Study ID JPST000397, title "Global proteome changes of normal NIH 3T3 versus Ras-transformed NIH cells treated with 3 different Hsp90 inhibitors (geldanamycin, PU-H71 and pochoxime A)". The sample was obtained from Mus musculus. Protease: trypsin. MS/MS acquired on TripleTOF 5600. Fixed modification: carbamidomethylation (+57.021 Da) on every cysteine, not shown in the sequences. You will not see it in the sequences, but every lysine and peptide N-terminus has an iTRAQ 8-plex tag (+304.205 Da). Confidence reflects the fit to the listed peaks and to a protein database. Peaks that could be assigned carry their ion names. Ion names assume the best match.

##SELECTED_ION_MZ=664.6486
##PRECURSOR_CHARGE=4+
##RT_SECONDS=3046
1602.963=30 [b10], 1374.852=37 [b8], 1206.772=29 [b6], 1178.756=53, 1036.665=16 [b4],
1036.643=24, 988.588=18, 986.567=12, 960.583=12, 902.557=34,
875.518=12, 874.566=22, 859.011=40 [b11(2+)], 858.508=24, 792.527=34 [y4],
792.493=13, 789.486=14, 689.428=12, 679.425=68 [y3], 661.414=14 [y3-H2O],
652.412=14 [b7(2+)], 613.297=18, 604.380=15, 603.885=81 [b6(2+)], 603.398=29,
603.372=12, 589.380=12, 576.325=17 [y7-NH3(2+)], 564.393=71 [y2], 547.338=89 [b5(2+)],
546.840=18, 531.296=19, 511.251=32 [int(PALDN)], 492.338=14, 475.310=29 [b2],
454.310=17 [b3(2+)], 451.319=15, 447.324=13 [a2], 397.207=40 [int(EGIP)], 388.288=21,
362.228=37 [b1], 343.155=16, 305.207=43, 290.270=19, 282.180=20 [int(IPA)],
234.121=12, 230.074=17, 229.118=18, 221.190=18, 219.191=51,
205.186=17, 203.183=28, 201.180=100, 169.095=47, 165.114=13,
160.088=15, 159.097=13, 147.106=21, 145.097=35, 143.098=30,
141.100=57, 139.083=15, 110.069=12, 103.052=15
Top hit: GLKEGIPALDNFLDKL, near certain
Modified residues: only the fixed ones
Elemental formula: C101[13C]21H203N28[15N]3O33
Error: -4.6 ppm
Backbone bonds with an ion: 13 of 15
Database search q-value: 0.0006
Stretches of unproven order: L9-D10, K15-L16